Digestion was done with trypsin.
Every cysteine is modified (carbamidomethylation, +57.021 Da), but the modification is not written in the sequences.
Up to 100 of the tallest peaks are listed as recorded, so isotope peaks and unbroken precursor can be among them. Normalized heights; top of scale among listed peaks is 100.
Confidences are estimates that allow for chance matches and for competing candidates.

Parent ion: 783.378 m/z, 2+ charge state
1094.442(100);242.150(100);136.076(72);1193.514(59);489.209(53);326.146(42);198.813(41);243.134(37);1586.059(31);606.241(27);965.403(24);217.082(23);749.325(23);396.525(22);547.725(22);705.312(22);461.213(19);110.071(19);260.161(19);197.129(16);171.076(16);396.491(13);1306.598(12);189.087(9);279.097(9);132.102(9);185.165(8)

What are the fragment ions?
132.102 [y1] | 260.161 [y2] | 189.087 [b2] | 326.146 [b3] | 489.209 [b4] | 749.325 [b6] | 965.403 [b8] | 1094.442 [b9] | 547.725 [b9++] | 1193.514 [b10] | 1306.598 [b11] | 242.150 [y2-H2O] | 243.134 [y2-NH3] | 171.076 [b2-H2O] | 461.213 [a4] | 217.082 [int. SE] | 606.241 [int. PYSEE] | 705.312 [int. PYSEEV] | 110.071 [H immonium] | 136.076 [Y immonium]

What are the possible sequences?
TSHYPYSEEVLQL
Match probability: 99%

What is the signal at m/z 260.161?
The peak at m/z 260.161 is the ion y2, which here means the last 2 residues (QL), charge 1+.

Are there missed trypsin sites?
No.

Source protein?
Beta-glucuronidase (Gusb, P06760), residues 379 to 391.